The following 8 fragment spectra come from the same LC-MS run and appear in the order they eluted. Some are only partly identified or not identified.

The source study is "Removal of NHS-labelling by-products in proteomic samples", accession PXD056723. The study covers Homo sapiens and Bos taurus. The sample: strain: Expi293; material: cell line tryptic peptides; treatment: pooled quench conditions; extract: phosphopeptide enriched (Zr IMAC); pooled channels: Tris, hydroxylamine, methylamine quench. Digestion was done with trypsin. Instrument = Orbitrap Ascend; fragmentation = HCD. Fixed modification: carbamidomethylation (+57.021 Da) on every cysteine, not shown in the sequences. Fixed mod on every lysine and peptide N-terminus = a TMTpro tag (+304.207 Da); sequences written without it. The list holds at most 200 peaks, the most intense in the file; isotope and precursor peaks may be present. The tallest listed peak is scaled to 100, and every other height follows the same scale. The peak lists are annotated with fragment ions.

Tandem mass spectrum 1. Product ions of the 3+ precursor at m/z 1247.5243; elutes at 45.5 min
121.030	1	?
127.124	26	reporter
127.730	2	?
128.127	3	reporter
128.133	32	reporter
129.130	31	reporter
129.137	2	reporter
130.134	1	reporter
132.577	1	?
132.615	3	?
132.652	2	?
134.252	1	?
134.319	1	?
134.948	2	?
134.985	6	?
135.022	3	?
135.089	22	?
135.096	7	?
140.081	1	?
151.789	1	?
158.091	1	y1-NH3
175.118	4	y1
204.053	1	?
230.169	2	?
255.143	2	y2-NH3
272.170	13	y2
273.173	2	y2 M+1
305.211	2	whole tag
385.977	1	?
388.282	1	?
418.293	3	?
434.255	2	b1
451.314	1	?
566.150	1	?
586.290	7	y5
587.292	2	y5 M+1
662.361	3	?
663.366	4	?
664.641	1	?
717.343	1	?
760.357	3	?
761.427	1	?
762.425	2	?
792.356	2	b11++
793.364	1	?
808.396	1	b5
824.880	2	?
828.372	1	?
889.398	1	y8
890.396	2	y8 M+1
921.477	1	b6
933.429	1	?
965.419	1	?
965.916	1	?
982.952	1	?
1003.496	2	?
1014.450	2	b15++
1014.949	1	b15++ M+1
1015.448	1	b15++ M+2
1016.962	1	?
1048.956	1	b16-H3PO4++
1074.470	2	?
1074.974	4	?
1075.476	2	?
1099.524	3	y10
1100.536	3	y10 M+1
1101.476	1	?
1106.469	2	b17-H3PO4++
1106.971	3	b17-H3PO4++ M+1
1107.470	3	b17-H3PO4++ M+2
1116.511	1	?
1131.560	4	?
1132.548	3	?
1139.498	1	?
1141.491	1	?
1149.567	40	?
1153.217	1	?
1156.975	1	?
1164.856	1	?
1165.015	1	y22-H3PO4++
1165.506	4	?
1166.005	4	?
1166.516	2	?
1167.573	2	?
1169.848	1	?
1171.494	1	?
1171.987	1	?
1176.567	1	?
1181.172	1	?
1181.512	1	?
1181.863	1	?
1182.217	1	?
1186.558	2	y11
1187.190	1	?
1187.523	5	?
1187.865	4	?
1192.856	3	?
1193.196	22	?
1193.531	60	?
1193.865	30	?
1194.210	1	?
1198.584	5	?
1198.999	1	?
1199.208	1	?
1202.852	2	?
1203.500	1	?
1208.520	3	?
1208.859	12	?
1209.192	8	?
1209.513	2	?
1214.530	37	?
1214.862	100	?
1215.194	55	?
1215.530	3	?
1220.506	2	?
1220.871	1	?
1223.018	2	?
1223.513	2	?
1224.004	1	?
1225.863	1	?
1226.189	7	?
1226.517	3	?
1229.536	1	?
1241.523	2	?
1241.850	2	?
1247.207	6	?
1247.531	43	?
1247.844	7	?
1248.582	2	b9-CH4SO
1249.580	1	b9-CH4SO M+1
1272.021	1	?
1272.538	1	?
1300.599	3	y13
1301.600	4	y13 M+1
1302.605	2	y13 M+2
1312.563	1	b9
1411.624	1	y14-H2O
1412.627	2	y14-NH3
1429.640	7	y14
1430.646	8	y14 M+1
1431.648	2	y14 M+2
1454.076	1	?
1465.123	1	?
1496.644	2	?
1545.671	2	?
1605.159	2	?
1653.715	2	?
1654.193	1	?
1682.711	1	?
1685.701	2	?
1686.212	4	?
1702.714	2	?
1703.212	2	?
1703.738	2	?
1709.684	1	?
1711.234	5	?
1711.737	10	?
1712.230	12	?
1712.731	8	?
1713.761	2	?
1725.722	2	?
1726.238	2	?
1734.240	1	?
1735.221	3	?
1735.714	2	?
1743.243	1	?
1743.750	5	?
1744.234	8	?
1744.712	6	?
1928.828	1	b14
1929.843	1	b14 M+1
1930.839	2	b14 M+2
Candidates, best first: {"ESESALM[Oxidation]EDRDESEVS[Phospho]DEGGSPISSEGQEPR picked at isotope +2": "very likely, 85%", "ESESALM[Oxidation]EDRDES[Phospho]EVSDEGGSPISSEGQEPR picked at isotope +2": "long shot, 5%"}
Mods: oxidation on M7 and phosphorylation on S16
Precursor neutral mass: 3739.551 Da (M+2 peak)
Order not fixed by the main ion series: S2-A5, M7-D9, R10-D11, E12-E14, S16-D17, P22-I23, S24-E26, G27-E29

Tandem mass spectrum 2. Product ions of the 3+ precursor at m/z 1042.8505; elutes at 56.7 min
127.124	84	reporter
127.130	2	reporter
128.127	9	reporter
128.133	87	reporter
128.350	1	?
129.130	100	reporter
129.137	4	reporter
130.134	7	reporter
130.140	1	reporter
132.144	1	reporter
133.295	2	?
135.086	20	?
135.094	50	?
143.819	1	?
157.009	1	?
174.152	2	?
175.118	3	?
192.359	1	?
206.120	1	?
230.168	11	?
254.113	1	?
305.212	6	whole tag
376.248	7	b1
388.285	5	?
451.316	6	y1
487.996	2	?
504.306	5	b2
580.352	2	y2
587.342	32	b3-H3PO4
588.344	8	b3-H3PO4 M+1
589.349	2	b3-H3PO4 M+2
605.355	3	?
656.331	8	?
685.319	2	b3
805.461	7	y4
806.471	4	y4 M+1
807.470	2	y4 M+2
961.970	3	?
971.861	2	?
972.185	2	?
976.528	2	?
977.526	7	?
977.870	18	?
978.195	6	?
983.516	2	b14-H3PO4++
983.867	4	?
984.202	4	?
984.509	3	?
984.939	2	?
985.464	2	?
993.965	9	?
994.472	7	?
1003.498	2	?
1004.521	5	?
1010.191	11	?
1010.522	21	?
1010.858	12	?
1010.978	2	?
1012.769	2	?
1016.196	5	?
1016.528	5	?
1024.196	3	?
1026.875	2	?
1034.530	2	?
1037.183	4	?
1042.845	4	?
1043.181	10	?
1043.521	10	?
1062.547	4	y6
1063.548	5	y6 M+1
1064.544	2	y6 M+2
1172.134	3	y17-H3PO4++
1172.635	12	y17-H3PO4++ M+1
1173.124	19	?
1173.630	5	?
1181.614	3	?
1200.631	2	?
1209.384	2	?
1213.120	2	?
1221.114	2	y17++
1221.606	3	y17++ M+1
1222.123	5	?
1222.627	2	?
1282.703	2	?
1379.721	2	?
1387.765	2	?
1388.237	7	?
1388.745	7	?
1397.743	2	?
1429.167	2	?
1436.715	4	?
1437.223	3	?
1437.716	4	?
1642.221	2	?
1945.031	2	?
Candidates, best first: {"AQT[Phospho]PPGPSLSGSKS[Phospho]PCPQEK picked at isotope +1": "toss-up, 50%", "AQT[Phospho]PPGPSLS[Phospho]GSKSPCPQEK picked at isotope +1": "long shot, 15%", "AQT[Phospho]PPGPSLSGS[Phospho]KSPCPQEK picked at isotope +1": "long shot, 10%", "AQT[Phospho]PPGPS[Phospho]LSGSKSPCPQEK picked at isotope +1": "long shot, 10%", "none of these": "long shot, 15%"}
Precursor neutral mass: 3125.530 Da (M+1 peak)

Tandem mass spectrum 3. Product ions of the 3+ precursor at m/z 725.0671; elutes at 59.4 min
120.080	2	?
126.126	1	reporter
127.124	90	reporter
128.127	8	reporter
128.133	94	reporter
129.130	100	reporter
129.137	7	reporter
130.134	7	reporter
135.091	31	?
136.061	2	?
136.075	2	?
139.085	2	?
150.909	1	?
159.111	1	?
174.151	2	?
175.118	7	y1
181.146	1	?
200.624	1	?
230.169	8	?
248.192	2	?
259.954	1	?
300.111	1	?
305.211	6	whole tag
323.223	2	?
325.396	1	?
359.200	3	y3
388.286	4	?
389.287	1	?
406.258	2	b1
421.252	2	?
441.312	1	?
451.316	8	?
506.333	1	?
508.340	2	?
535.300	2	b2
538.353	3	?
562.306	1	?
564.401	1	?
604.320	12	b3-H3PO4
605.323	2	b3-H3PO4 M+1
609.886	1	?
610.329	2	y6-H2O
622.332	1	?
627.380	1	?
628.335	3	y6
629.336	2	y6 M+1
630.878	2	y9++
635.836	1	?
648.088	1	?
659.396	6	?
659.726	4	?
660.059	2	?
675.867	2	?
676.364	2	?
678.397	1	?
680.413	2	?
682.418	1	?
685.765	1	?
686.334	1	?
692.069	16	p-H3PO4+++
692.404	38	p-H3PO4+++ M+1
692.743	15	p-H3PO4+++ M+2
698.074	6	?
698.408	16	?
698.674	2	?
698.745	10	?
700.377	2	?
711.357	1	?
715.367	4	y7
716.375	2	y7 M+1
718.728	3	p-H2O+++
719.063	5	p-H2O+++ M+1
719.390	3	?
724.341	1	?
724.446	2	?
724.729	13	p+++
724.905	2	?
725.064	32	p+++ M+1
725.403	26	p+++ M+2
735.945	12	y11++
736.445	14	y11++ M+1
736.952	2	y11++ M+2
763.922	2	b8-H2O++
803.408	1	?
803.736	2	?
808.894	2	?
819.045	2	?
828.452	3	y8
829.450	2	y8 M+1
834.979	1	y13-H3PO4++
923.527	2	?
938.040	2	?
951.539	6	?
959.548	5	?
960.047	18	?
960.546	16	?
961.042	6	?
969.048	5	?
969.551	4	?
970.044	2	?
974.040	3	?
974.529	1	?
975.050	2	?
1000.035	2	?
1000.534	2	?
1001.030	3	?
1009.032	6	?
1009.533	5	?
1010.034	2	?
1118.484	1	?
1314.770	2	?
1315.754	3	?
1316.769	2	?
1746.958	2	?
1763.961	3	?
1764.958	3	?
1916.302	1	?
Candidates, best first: {"TES[Phospho]PIKLSPATPSR picked at isotope +1": "very likely, 95%"}
Mods: phosphorylation on S3
Precursor neutral mass: 2172.179 Da (M+1 peak)
Order not fixed by the main ion series: P4-I5, P9-T11, P12-S13

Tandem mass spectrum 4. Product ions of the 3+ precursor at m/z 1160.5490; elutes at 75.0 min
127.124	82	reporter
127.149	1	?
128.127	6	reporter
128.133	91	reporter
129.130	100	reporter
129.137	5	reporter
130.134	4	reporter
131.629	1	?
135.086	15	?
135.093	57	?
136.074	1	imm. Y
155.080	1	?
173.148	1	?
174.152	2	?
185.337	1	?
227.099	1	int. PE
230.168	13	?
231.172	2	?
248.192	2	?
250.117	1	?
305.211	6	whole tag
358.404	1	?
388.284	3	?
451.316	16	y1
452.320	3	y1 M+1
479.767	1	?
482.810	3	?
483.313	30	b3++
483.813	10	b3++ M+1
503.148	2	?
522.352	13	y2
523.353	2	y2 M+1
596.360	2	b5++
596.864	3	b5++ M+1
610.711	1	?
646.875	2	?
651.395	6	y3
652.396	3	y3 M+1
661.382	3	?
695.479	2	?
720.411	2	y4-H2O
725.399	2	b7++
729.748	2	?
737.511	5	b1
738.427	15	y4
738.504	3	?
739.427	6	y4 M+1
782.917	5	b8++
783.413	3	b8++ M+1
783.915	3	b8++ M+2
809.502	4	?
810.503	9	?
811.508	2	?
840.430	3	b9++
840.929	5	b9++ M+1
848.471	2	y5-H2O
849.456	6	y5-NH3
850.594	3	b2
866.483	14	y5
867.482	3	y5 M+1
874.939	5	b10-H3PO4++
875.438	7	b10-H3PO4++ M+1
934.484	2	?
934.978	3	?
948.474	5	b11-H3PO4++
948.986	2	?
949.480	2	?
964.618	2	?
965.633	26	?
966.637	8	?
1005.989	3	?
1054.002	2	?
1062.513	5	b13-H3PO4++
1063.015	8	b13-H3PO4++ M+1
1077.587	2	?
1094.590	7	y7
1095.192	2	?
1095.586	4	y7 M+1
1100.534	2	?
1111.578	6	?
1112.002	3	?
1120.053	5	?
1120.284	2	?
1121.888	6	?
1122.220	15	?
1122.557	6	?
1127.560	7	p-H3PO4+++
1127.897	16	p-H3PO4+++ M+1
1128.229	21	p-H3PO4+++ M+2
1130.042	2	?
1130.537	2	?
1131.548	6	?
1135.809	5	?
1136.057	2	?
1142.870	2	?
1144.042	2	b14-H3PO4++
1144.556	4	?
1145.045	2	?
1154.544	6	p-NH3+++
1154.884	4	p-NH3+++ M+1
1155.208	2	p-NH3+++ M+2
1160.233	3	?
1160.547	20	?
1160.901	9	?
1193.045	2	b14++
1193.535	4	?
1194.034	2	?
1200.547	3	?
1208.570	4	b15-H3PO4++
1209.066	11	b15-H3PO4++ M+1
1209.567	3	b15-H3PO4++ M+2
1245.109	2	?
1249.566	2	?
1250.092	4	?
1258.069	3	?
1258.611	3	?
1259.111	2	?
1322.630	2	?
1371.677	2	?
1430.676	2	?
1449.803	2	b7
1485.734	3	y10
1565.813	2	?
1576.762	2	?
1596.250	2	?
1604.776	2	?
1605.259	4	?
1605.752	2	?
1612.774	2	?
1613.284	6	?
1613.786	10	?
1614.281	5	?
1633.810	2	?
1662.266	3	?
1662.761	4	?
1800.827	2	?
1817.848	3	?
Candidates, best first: {"KLDPEEEDDS[Phospho]FNNYEVQSEAK picked at isotope +1": "toss-up, 55%", "KLDPEEEDDS[Phospho]FN[Deamidated]NYEVQSEAK": "toss-up, 40%"}
Precursor neutral mass: 3478.625 Da (M+1 peak)

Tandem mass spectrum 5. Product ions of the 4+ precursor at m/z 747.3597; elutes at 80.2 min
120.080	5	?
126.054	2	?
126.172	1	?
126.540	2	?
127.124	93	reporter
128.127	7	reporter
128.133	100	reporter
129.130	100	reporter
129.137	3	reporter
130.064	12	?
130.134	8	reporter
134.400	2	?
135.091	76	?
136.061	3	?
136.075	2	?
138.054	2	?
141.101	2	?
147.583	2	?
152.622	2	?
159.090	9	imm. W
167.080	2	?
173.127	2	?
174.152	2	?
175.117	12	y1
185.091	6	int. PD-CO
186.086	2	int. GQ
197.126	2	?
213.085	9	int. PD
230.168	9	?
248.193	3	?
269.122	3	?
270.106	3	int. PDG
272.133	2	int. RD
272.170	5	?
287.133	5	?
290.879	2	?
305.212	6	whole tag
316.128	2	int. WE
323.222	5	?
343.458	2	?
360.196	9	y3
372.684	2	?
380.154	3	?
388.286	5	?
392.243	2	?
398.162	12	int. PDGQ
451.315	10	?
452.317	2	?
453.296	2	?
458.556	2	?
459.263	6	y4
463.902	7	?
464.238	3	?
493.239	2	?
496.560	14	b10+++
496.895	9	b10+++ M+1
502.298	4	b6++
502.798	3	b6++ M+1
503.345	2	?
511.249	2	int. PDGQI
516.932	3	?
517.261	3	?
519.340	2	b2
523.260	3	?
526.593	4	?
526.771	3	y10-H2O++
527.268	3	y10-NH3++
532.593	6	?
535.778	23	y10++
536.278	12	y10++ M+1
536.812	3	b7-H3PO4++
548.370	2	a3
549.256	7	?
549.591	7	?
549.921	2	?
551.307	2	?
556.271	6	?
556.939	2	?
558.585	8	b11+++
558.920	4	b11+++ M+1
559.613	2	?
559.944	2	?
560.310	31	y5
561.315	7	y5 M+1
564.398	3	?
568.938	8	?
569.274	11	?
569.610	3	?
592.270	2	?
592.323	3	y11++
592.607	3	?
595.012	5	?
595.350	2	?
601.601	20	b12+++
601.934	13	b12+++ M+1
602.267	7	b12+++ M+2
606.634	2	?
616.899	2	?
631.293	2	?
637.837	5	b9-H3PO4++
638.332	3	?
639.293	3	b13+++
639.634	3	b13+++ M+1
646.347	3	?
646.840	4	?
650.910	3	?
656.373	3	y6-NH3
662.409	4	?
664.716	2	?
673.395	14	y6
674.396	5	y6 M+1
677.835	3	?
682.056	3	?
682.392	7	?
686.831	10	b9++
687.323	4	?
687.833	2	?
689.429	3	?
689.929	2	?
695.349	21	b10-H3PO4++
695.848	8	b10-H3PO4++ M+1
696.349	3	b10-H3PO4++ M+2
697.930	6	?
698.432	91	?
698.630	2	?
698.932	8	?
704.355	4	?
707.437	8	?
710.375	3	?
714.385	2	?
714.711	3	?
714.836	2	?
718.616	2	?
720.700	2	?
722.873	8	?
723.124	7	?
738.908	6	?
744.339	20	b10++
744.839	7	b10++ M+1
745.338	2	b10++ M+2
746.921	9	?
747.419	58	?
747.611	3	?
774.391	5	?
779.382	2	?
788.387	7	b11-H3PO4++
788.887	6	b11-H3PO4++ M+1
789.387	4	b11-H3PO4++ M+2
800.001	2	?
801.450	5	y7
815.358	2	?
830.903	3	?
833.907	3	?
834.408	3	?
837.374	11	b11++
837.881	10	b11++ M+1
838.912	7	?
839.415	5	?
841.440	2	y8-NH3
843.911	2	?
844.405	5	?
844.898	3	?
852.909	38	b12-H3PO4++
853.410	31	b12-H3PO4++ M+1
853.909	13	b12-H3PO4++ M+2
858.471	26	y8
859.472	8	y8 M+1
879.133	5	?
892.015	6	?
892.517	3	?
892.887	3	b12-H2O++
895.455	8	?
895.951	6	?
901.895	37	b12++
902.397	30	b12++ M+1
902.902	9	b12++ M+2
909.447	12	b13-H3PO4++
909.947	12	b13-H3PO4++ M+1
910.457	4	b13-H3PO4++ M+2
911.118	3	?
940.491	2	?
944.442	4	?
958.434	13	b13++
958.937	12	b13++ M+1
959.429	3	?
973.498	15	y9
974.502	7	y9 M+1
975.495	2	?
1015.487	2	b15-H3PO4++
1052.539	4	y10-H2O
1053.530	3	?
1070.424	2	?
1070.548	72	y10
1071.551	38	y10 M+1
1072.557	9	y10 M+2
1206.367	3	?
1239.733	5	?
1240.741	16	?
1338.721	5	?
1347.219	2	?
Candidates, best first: {"TLGRRDS[Phospho]SDDWEIPDGQITVGQR picked at isotope +1": "likely, 75%", "TLGRRDSS[Phospho]DDWEIPDGQITVGQR picked at isotope +1": "long shot, 20%", "T[Phospho]LGRRDSSDDWEIPDGQITVGQR picked at isotope +1": "long shot, 5%"}
Precursor neutral mass: 2985.410 Da (M+1 peak)

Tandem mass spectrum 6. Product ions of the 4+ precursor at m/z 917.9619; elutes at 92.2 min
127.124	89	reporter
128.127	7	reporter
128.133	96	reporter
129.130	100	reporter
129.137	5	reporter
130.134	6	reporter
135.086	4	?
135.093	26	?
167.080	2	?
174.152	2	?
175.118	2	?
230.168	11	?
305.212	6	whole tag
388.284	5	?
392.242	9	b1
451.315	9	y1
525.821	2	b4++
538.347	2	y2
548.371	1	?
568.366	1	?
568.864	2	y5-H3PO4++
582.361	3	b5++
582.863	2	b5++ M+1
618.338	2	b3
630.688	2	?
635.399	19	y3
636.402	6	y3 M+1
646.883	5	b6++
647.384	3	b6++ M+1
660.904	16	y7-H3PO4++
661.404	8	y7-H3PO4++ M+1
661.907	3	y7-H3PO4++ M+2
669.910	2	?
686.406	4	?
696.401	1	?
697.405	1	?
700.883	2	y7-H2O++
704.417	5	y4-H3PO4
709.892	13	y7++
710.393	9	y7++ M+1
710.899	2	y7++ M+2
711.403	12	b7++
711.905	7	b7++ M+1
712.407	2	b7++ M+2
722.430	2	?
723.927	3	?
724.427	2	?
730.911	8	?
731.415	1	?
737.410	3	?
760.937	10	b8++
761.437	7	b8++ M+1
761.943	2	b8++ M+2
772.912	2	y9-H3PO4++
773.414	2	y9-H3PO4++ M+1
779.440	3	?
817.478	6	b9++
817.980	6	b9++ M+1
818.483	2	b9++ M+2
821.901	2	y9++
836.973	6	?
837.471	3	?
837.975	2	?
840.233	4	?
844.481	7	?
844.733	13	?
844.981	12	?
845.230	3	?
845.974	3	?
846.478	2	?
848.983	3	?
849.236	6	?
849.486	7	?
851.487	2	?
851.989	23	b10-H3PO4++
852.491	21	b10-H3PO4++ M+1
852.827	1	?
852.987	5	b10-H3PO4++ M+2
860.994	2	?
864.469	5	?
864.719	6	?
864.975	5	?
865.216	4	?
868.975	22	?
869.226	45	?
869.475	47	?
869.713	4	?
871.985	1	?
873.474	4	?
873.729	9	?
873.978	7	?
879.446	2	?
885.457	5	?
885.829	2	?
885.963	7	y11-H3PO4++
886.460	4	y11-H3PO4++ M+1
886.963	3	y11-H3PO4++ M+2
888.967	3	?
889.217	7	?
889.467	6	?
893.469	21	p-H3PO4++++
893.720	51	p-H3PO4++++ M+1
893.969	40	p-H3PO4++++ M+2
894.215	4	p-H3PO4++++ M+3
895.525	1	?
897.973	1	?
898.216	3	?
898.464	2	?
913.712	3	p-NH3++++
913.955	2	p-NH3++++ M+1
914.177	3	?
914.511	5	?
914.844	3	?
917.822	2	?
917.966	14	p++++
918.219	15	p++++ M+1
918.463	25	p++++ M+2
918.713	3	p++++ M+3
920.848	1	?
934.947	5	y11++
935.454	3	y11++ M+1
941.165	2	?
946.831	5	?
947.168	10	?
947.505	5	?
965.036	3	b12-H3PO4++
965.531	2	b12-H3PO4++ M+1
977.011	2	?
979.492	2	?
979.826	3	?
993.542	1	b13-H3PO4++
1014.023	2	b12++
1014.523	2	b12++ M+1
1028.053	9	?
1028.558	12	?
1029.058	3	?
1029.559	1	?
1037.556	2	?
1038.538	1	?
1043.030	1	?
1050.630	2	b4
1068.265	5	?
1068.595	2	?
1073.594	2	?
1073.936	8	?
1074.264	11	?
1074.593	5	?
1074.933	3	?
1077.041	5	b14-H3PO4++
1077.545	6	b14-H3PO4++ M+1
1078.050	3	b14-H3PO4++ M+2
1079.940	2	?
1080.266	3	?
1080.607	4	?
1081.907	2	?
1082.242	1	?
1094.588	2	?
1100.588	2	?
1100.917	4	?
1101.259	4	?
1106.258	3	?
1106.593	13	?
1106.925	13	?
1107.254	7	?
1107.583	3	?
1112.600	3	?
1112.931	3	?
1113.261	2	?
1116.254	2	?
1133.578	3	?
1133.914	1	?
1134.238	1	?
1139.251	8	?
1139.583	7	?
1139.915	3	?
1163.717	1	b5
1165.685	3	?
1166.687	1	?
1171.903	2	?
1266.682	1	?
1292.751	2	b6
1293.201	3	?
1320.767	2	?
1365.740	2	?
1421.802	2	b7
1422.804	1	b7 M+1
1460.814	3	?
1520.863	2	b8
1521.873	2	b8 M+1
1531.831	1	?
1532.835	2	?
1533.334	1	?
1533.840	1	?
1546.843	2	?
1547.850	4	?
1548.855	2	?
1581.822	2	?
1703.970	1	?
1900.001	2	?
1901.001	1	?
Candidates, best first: {"SPEKIEEVLS[Phospho]PEGS[Phospho]PSKS[Phospho]PSK": "likely, 70%", "SPEKIEEVLS[Phospho]PEGS[Phospho]PS[Phospho]KSPSK": "long shot, 30%"}
Precursor neutral mass: 3667.818 Da

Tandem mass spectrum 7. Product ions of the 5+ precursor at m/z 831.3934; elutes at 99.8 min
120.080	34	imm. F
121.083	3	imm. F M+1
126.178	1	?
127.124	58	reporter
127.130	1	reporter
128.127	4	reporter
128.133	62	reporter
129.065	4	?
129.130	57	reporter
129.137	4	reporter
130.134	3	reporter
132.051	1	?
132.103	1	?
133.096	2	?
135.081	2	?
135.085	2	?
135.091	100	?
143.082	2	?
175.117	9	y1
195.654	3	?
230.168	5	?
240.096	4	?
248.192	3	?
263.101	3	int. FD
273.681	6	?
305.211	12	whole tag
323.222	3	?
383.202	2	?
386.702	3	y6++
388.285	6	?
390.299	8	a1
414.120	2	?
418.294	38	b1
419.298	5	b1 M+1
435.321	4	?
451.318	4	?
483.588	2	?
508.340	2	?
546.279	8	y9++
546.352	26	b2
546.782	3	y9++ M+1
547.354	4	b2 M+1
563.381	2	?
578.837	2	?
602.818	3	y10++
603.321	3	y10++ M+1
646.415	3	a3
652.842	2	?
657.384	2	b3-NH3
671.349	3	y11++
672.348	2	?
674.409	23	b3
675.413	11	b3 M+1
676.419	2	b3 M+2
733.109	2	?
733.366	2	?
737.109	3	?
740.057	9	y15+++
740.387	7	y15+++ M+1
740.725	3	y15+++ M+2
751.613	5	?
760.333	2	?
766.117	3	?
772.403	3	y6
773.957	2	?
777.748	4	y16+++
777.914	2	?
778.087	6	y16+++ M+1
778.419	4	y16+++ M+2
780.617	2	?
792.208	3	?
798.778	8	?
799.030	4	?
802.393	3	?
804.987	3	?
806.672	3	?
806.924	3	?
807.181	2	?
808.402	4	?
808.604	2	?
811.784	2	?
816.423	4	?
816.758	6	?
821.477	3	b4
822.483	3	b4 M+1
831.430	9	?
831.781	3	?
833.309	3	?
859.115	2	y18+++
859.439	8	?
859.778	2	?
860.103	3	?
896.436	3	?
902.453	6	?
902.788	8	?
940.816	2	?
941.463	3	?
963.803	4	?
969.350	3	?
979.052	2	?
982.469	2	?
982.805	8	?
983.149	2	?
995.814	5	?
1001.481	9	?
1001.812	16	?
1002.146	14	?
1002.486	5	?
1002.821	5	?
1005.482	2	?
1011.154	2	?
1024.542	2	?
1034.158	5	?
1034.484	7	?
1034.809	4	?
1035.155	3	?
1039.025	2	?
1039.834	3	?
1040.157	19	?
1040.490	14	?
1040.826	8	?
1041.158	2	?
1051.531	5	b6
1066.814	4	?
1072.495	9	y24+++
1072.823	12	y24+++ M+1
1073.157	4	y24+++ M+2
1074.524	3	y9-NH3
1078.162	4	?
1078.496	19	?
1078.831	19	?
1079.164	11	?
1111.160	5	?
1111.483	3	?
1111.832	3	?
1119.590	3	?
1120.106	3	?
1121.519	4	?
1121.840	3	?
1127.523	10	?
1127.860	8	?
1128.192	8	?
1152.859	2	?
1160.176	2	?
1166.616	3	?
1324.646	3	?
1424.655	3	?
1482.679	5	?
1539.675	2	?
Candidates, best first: {"IQQFDDGGS[Phospho]DEEDIWEEKHIAFTPESQRR picked at isotope +2": "near certain, 99%"}
Mods: phosphorylation on S9
Precursor neutral mass: 4151.931 Da (M+2 peak)
Order not fixed by the main ion series: G7-E11, E12-D13, W15-K18, A21-T23, P24-R28

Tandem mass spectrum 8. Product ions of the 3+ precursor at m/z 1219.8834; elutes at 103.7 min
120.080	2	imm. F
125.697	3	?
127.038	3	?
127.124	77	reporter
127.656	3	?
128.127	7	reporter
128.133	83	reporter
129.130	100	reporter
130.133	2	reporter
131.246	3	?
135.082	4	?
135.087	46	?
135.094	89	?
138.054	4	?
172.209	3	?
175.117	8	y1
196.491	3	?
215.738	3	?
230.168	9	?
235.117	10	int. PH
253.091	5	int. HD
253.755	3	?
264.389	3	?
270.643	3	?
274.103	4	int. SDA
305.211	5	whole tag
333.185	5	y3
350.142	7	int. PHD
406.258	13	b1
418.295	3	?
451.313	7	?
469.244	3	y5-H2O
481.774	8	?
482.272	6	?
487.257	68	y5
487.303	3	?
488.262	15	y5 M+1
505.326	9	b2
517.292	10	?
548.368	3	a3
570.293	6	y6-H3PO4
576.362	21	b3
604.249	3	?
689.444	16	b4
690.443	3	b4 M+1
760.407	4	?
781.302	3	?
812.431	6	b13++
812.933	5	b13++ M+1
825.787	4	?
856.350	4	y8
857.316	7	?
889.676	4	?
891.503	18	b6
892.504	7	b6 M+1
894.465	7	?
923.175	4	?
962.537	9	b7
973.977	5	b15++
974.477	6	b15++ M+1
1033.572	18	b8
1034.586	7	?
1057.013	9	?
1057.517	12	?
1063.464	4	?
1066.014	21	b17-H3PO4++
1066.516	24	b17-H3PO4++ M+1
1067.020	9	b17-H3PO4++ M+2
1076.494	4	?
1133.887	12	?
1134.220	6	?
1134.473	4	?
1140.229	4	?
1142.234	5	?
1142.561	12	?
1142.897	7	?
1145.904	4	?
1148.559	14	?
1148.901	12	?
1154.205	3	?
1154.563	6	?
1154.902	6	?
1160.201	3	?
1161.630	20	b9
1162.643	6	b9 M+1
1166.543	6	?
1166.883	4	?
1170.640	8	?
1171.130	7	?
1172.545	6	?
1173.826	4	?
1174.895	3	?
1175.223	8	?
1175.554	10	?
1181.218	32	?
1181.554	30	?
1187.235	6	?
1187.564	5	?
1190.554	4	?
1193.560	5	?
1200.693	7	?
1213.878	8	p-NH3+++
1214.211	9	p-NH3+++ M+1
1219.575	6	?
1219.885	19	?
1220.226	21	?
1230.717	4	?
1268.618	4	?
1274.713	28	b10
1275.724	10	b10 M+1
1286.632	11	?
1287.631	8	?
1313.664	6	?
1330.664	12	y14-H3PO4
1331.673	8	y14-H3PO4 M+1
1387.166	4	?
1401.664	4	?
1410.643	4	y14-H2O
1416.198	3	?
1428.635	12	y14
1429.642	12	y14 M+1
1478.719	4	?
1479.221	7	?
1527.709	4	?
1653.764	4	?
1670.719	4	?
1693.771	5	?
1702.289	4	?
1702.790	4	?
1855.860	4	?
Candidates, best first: {"TVAISDAAQLPHDYCTT[Phospho]PGGTLFSTT[Phospho]PGGTR picked at isotope +1": "very likely, 85%", "TVAISDAAQLPHDYCT[Phospho]TPGGTLFSTT[Phospho]PGGTR picked at isotope +1": "long shot, 5%"}
Mods: phosphorylation on T17 and phosphorylation on T26
Precursor neutral mass: 3656.628 Da (M+1 peak)
Order not fixed by the main ion series: S5-D6, P11-D13, Y14-C15, T16-T17, P18-F23, S24-T26, P27-G28, G29-T30